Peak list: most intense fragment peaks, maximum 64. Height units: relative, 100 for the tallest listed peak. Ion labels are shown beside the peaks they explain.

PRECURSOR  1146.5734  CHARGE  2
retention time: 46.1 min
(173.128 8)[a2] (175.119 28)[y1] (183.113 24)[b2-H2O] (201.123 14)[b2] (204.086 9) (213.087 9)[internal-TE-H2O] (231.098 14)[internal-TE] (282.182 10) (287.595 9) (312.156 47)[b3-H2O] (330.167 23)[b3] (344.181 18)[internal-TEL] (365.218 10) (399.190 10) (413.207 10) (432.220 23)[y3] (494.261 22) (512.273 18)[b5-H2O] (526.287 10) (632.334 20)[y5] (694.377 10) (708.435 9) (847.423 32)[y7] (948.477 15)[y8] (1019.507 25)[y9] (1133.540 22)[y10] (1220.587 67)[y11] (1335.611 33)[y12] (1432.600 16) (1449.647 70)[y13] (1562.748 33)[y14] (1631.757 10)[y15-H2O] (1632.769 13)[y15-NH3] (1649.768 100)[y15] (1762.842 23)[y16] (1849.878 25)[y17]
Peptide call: VTELSLSLNDSNATSQSLQER
Reliability: confident, 99%
Close rivals: none
PTMs: none
Chemical formula: C93H158N28O39
Precursor mass error: +3.6 ppm
Stretches of unproven order: V1-T2, S15-Q16, S17-L18, Q19-E20

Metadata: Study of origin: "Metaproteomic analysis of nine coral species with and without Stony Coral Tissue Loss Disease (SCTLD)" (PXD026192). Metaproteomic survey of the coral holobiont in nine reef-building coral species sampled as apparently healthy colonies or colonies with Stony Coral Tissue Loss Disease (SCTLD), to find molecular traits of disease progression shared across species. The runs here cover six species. Sample details: organism: Pseudodiploria clivosa; material: coral nubbin (tissue with skeleton). Digestion: trypsin. Source instrument: Orbitrap Fusion Lumos.